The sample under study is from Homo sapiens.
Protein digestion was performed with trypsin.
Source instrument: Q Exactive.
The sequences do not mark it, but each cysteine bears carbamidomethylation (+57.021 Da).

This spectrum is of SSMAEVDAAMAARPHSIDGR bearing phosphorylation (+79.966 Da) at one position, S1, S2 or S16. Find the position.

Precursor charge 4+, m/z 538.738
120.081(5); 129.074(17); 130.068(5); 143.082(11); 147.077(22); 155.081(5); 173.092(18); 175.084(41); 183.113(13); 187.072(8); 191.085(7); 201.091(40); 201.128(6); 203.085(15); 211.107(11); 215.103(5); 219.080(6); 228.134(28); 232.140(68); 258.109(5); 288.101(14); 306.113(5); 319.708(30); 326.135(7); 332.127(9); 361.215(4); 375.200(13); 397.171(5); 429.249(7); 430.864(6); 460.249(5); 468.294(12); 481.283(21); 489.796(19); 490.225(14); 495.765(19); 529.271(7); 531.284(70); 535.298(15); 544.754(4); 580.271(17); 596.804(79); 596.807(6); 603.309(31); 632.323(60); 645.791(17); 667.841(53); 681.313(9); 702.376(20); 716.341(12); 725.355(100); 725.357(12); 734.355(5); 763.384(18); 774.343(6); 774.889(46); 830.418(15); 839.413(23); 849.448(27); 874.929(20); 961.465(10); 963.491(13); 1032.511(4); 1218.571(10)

Take y10^2 at 580.271, y11^2 at 645.791 and y12^2 at 681.313: this evidence fits S16 and not S2. Looking at y10^2 at 580.271, y11^2 at 645.791 and y12^2 at 681.313, the match is with S16, not with S1. The modification resides on S16; written in full, SSMAEVDAAMAARPHS[Phospho]IDGR.

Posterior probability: 0.99
Interpreted peaks: 143.082 = int AA, 147.077 = a2, 187.072 = int DA, 191.085 = int SM-CO, 203.085 = int MA, 215.103 = int VD, 219.080 = int SM, 232.140 = y2, 258.109 = int DAA, 288.101 = b3-H2O, 306.113 = b3, 332.127 = int MAE, 430.864 = y11^3, 460.249 = y4, 495.765 = y9-H3PO4^2, 529.271 = y5-H3PO4, 531.284 = y10-H3PO4^2, 544.754 = y9^2, 580.271 = y10^2, 596.804 = y11-H3PO4^2, 632.323 = y12-H3PO4^2, 645.791 = y11^2, 667.841 = y13-H3PO4^2, 681.313 = y12^2, 725.355 = y14-H3PO4^2, 763.384 = y7-H3PO4, 774.343 = y14^2, 774.889 = y15-H3PO4^2, 839.413 = y16-H3PO4^2, 874.929 = y17-H3PO4^2